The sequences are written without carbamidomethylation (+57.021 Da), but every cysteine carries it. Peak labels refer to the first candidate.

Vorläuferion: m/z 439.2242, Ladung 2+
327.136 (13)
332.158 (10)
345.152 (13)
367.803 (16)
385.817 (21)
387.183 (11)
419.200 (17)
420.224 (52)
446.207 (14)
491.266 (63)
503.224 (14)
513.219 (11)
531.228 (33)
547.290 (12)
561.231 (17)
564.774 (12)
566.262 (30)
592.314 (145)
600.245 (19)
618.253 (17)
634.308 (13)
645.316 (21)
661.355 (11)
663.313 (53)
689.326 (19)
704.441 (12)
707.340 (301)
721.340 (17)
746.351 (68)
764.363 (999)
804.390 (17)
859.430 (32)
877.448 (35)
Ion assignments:
| m/z | ion |
|---|---|
| 420.22 | y3 |
| 491.27 | y4 |
| 592.31 | y5 |
| 707.34 | y6 |
| 764.36 | y7 |
| 387.18 | b4 |
| 689.33 | y6-H2O |
| 746.35 | y7-H2O |
| 877.45 | parent |
| 446.21 | int. TAWS |
Candidate sequences:
#1 LGDTAWSK | 99%
Modifications: none
Elemental formula: C39H60N10O13
Precursor error: -0.3 ppm
Precursor neutral mass: 876.434 Da
Residues whose order the peaks leave open: W6-K8

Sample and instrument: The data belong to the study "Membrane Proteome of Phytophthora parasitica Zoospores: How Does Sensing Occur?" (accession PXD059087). Origin (species): Phytophthora nicotianae. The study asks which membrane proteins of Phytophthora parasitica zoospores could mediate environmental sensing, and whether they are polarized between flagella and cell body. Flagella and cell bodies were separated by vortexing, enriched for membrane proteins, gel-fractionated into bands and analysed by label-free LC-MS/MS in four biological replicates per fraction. The sample: material: zoospore flagella membrane fraction; time: zoospore stage; medium: V8 liquid medium, then 2% water agar for 7 days, zoospores released in water; extract: membrane-enriched (Mem-PER), SDS-PAGE gel band in-gel tryptic digest. Protease for the digest: trypsin. Acquisition was done on timsTOF Pro.